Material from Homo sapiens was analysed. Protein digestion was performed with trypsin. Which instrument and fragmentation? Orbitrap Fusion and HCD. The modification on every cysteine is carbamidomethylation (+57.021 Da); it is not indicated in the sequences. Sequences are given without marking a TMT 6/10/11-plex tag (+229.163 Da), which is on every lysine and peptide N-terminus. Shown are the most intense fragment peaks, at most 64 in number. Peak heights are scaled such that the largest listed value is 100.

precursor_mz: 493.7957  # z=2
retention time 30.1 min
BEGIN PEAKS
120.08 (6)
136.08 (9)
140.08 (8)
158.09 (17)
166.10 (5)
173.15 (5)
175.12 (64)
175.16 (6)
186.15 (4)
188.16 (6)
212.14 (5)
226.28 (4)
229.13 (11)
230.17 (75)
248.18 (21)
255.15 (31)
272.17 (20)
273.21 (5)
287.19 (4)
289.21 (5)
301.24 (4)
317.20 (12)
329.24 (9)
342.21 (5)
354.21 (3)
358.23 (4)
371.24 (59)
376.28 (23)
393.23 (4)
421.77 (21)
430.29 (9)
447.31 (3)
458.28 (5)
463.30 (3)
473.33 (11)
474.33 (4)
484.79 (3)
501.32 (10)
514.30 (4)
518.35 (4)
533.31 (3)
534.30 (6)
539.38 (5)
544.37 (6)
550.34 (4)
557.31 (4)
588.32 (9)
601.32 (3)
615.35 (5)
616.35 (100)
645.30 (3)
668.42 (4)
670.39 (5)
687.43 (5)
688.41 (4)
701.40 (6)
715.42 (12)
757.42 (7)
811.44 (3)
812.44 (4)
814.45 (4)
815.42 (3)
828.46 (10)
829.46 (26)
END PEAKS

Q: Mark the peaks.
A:
158.09 y(1)-NH3
175.12 y(1)
230.17 whole tag
255.15 y(2)-NH3
272.17 y(2)
289.21 a(1)
317.20 b(1)
354.21 y(3)-NH3
371.24 y(3)
430.29 b(2)
473.33 a(3)
484.79 precursor-H2O++
501.32 b(3)
557.31 y(5)
616.35 b(4)
670.39 y(6)
715.42 b(5)

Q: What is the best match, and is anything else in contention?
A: SLADVPR
Confidence in the match: very strong, 99%

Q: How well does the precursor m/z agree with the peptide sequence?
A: m/z calculated: 493.7952. Resulting error: +0.9 ppm.

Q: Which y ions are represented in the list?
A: y1, y2, y3, y5 and y6.